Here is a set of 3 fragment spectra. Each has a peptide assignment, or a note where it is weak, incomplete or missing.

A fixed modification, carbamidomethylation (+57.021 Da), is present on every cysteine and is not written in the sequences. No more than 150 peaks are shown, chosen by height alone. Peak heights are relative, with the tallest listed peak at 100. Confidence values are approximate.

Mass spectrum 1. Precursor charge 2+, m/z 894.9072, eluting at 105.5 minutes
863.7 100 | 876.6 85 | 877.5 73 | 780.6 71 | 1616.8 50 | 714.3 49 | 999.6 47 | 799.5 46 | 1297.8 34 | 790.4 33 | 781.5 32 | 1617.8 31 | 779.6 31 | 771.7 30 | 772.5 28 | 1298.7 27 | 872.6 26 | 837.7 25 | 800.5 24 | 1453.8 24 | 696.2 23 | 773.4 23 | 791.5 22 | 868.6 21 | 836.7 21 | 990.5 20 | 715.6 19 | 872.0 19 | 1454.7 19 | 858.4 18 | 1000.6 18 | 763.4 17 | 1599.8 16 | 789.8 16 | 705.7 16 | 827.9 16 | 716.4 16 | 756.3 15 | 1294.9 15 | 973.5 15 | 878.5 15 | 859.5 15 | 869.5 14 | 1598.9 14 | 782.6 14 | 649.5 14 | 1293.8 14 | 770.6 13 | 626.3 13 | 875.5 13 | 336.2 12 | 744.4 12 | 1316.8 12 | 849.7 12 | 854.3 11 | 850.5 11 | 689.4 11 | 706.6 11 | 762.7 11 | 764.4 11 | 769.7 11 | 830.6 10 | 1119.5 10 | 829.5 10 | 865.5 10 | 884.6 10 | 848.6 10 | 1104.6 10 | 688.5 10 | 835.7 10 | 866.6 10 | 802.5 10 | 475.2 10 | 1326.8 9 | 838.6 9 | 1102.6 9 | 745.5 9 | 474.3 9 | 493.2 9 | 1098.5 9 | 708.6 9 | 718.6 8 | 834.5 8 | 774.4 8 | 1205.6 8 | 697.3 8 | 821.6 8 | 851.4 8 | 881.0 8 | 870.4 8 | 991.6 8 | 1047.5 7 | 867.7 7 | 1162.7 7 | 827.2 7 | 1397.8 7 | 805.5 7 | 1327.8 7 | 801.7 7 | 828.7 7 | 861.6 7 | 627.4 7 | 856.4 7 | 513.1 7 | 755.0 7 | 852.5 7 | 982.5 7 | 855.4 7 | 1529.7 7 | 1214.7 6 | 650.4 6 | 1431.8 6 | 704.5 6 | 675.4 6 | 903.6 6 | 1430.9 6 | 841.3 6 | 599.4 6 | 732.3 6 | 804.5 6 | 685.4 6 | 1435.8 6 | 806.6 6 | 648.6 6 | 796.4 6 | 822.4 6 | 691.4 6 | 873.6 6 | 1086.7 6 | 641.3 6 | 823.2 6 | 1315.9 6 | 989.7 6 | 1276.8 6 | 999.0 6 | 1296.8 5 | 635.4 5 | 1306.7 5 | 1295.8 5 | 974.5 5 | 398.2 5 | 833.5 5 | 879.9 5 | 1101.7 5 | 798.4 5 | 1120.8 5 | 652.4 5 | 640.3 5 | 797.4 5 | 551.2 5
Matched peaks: 1616.8: b15 | 999.6: y10 | 799.5: y8 | 790.4: b7 | 1617.8: b15 isotope | 800.5: y8 isotope | 1453.8: b14 | 990.5: b9 | 1454.7: b14 isotope | 1000.6: y10 isotope | 1599.8: b15-NH3 | 973.5: b9-NH3 | 1598.9: b15-H2O | 875.5: a8 | 336.2: y3 | 1104.6: b11 | 1326.8: y13 | 1098.5: y11 | 1205.6: b12 | 991.6: b9 isotope | 1397.8: y14 | 1327.8: y13 isotope | 903.6: b8 | 685.4: y6 | 1435.8: b14-H2O | 691.4: b6 | 1086.7: b11-H2O | 1306.7: b13 | 974.5: b9-NH3 isotope
Best hit: DLYANNVLSGGTTM(+15.99)YPG - confident
Modified residues: oxidation on M14
Intensity explained: 23%
Order not fixed by the main ion series: D1-Y3, P16-G17

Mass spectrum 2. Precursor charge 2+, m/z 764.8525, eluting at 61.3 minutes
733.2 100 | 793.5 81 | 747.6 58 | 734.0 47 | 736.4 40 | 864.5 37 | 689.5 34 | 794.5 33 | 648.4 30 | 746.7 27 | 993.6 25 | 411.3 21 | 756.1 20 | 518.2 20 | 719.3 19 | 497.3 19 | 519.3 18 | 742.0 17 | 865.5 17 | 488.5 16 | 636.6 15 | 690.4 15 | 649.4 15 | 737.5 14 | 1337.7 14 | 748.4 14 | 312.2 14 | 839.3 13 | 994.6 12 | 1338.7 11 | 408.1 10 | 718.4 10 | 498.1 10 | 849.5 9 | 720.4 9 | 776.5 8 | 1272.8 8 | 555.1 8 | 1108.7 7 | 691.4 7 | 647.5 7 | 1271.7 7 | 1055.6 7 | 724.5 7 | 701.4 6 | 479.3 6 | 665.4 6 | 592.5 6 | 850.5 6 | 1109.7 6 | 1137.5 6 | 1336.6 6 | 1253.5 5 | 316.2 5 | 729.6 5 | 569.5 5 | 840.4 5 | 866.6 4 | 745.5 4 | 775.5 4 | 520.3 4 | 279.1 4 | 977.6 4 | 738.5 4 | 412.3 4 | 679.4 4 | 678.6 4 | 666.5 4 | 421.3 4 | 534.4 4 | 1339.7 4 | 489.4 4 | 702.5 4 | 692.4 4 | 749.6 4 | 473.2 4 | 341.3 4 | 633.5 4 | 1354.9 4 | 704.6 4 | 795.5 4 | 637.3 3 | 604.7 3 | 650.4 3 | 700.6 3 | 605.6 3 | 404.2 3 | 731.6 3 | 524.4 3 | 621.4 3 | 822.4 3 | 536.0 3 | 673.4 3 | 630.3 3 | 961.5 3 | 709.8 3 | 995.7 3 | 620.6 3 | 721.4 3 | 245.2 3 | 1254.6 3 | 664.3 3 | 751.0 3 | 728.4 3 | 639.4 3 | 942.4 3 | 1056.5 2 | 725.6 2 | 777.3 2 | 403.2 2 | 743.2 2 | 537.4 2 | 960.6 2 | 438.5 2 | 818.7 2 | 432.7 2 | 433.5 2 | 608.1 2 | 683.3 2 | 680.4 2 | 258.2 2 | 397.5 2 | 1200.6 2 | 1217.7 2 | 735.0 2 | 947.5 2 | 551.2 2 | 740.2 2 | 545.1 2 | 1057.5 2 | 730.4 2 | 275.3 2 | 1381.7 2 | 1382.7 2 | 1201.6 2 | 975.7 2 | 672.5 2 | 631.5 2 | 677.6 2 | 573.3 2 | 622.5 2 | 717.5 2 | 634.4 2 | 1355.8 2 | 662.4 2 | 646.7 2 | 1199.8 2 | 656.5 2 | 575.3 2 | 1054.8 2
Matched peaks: 793.5: y7 | 736.4: y6 | 864.5: y8 | 794.5: y7 isotope | 648.4: b5-NH3 | 993.6: y9 | 411.3: y3 | 756.1: precursor-H2O++ | 518.2: b4-H2O | 719.3: b6-NH3 | 497.3: y9++ | 865.5: y8 isotope | 488.5: y9-H2O++ | 636.6: y11++ | 649.4: b5-NH3 isotope | 737.5: y6 isotope | 312.2: y2 | 994.6: y9 isotope | 718.4: y6-H2O or b6-H2O | 720.4: b6-NH3 isotope | 776.5: y7-NH3 | 1108.7: y10 | 1271.7: y11 | 665.4: b5 | 1109.7: y10 isotope | 1336.6: b12-H2O | 412.3: y3 isotope | 421.3: b3 | 404.2: b3-NH3 | 524.4: y4 | 621.4: y5-H2O | 639.4: y5 | 777.3: y7-NH3 isotope | 403.2: b3-H2O | 258.2: b2 | 1200.6: b11-NH3 | 1217.7: b11 | 1201.6: b11-NH3 isotope
Best hit: QEYDEAGPS(+27.99)IVHR - fairly confident
Modified residues: formylation on S9
Intensity explained: 43%
Order not fixed by the main ion series: Q1-E2, H12-R13

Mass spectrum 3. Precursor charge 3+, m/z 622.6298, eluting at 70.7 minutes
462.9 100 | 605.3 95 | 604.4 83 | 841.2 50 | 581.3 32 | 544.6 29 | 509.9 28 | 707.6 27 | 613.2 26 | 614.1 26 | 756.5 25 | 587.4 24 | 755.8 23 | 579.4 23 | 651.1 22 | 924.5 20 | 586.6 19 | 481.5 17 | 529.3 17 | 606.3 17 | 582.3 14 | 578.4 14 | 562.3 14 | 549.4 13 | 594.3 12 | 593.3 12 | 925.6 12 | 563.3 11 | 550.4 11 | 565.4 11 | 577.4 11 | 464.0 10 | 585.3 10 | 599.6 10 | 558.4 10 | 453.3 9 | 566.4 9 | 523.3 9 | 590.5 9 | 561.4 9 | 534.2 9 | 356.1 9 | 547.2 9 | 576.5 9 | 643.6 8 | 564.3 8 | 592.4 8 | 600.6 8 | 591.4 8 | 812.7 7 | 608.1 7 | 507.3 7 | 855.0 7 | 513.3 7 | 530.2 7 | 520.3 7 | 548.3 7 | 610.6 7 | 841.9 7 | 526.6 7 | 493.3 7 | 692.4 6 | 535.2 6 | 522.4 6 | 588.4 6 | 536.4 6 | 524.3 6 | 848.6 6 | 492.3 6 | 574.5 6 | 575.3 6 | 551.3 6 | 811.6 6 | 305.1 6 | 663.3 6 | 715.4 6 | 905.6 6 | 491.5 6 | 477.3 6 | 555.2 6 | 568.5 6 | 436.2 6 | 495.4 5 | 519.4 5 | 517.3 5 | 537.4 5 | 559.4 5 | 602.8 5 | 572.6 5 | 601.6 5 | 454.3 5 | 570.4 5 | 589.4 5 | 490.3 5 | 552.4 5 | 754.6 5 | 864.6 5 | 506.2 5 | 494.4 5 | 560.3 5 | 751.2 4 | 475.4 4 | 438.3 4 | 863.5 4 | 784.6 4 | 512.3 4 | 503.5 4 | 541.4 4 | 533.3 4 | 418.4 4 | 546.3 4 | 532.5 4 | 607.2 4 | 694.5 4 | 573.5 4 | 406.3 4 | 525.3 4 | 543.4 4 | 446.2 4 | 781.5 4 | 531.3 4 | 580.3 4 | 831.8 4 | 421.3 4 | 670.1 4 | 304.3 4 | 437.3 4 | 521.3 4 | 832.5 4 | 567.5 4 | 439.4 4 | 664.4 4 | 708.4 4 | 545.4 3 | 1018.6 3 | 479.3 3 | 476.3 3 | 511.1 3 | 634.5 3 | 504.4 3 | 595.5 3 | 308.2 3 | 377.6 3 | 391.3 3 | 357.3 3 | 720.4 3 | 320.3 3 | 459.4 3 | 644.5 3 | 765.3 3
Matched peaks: 605.3: b7-H2O | 841.2: y17++ | 581.3: y5 | 509.9: y10++ | 707.6: y14++ | 755.8: y15++ | 651.1: y13++ | 481.5: y9++ | 606.3: b7-H2O isotope | 582.3: y5 isotope | 558.4: b12++ | 453.3: b10++ or b5 | 356.1: b4 | 643.6: b14++
Best hit: GQP(+15.99)GPP(+15.99)GPQGPP(+15.99)GIGYEGR - doubtful

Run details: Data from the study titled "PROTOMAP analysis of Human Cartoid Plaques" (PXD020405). In terms of species, the sample is from Homo sapiens. The protease here was trypsin. Fragmentation: CID. Fragment tolerance: 0.5 m/z.